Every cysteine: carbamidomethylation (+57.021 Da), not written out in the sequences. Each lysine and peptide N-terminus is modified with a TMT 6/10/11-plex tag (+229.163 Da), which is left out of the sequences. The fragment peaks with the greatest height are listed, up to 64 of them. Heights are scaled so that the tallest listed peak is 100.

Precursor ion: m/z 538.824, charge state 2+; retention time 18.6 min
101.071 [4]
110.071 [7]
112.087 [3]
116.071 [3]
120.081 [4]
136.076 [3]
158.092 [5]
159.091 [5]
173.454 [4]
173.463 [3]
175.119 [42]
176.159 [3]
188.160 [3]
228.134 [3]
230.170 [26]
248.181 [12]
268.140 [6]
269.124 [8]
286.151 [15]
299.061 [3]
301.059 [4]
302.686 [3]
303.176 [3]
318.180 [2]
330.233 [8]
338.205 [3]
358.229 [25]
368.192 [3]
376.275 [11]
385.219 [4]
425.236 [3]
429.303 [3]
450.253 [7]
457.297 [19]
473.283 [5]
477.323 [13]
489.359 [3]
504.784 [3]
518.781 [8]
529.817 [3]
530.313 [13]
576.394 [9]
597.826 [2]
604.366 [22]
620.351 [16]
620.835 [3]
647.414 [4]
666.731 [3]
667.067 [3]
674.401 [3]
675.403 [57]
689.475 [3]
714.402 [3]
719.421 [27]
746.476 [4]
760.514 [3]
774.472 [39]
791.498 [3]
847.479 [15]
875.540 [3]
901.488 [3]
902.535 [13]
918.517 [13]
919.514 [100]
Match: QVFAVQR
Confidence: 99%
Mods: only the fixed ones; Molecular formula: C46[13C]4H82N13[15N]O12; Monoisotopic mass: 1075.6341 Da; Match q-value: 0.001; From protein: Neutrophil elastase (ELANE, P08246); Species: Homo sapiens; Measured neutral mass: 1075.633 Da; Residues the ladder does not order: none
Annotated peaks:
101.071 [4] "immonium Q"
110.071 [7] "unassigned"
112.087 [3] "immonium R-NH3"
116.071 [3] "unassigned"
120.081 [4] "immonium F"
136.076 [3] "unassigned"
158.092 [5] "y1-NH3"
159.091 [5] "unassigned"
173.454 [4] "unassigned"
173.463 [3] "unassigned"
175.119 [42] "y1"
176.159 [3] "unassigned"
188.160 [3] "unassigned"
228.134 [3] "internal-VQ"
230.170 [26] "whole tag"
248.181 [12] "unassigned"
268.140 [6] "unassigned"
269.124 [8] "unassigned"
286.151 [15] "y2-NH3"
299.061 [3] "unassigned"
301.059 [4] "unassigned"
302.686 [3] "unassigned"
303.176 [3] "y2"
318.180 [2] "internal-VFA"
330.233 [8] "a1"
338.205 [3] "unassigned"
358.229 [25] "b1"
368.192 [3] "unassigned"
376.275 [11] "unassigned"
385.219 [4] "y3-NH3"
425.236 [3] "unassigned"
429.303 [3] "a2"
450.253 [7] "unassigned"
457.297 [19] "b2"
473.283 [5] "y4"
477.323 [13] "unassigned"
489.359 [3] "unassigned"
504.784 [3] "unassigned"
518.781 [8] "unassigned"
529.817 [3] "p-H2O^2"
530.313 [13] "p-NH3^2"
576.394 [9] "unassigned"
597.826 [2] "unassigned"
604.366 [22] "b3"
620.351 [16] "y5"
620.835 [3] "unassigned"
647.414 [4] "unassigned"
666.731 [3] "unassigned"
667.067 [3] "unassigned"
674.401 [3] "unassigned"
675.403 [57] "b4"
689.475 [3] "unassigned"
714.402 [3] "unassigned"
719.421 [27] "y6"
746.476 [4] "a5"
760.514 [3] "unassigned"
774.472 [39] "b5"
791.498 [3] "unassigned"
847.479 [15] "unassigned"
875.540 [3] "unassigned"
901.488 [3] "unassigned"
902.535 [13] "b6"
918.517 [13] "unassigned"
919.514 [100] "unassigned"

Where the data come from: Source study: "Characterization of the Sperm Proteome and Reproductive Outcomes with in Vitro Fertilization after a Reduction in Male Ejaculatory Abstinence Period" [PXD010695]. The origin of the sample is Homo sapiens. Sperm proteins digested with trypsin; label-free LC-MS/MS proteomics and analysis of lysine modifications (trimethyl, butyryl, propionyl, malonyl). Experimental condition: material: sperm from semen; clinical group: normal. The proteins underwent trypsin digestion. Fragmentation by HCD; spectra measured on Orbitrap Fusion.